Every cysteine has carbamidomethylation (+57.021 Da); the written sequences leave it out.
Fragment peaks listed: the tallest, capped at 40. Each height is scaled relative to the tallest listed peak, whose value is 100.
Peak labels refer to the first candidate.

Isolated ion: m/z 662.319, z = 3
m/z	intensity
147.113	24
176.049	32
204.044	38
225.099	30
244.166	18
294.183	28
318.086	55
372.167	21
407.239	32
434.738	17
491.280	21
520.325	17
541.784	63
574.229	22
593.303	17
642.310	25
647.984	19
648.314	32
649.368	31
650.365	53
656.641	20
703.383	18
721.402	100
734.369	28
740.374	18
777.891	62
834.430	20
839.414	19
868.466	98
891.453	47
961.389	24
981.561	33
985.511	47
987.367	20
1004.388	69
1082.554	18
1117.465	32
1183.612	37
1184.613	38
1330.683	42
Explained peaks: y1 (147.113); y2 (294.183); y5 (650.365); y6 (721.402); y7 (868.466); y7++ (434.738); y8 (981.561); y8++ (491.280); y10 (1183.612); y11 (1330.683); y12++ (734.369); y13++ (777.891); y14++ (834.430); y15++ (891.453); b1 (204.044); b2 (318.086); b8 (1004.388); b9 (1117.465); y6-H2O (703.383); b8-NH3 (987.367); a1 (176.049); p-NH3+++ (656.641); int SH (225.099); int SHF (372.167); y10 M+1 (1184.613)
Potential peptides: {"(carb)-CNISHFSDIFAAREFK": "99%"}
Molecular formula: C88H129N25O26S | Monoisotopic mass: 1983.9261 Da | Bonds covered: 12 of 15 | Order taken from the database: S7-D8, A12-E14

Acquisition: The sample derives from Homo sapiens. The sample: strain: U2OS; treatment: hydroxyurea; time: 2 h; extract: His10-SUMO-2 conjugate purification (denaturing). Proteolytic enzyme: trypsin. Fragmentation method: HCD.